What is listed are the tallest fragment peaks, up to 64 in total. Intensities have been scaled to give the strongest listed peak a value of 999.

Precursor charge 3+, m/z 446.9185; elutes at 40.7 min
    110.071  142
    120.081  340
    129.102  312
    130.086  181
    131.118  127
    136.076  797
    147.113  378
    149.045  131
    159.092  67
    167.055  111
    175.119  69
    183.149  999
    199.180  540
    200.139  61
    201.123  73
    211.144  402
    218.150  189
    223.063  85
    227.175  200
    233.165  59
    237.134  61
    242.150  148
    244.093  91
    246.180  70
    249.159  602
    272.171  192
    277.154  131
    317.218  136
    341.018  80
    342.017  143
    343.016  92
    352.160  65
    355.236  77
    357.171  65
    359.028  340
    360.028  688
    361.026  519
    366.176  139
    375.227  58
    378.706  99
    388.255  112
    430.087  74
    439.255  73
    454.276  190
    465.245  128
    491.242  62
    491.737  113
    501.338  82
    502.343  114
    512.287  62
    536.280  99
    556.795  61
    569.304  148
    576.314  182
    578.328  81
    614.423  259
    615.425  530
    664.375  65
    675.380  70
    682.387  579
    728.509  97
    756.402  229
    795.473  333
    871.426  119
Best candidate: LLLQDPFHEVK, high
PTMs: none | Calculated monoisotopic mass: 1337.7343 Da | Intensity explained: 25% | Cleavages seen: 7 of 10 | Order not fixed by the main ion series: L3-Q4, P6-F7
Peak assignments: {"immonium H": 110.071, "immonium F": 120.081, "y1-H2O+": 129.102, "y1-NH3+": 130.086, "y1+": 147.113, "a2+": 199.180, "b2+": 227.175, "y2+": 246.180, "internal-LLQ": 355.236, "internal-HEV": 366.176, "y3+": 375.227, "y6++": 378.706, "y8-H2O++": 491.242, "y8-NH3++": 491.737, "y4+": 512.287, "y9++": 556.795, "y6+": 756.402, "y7+": 871.426}

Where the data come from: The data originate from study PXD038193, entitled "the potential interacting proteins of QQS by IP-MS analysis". Organism(s): Arabidopsis thaliana. The sample: material: anthers; time: flower stage 12-15; genotype: wild type; extract: anti-FLAG immunoprecipitation. The proteins underwent trypsin digestion. Instrument: LTQ, HCD.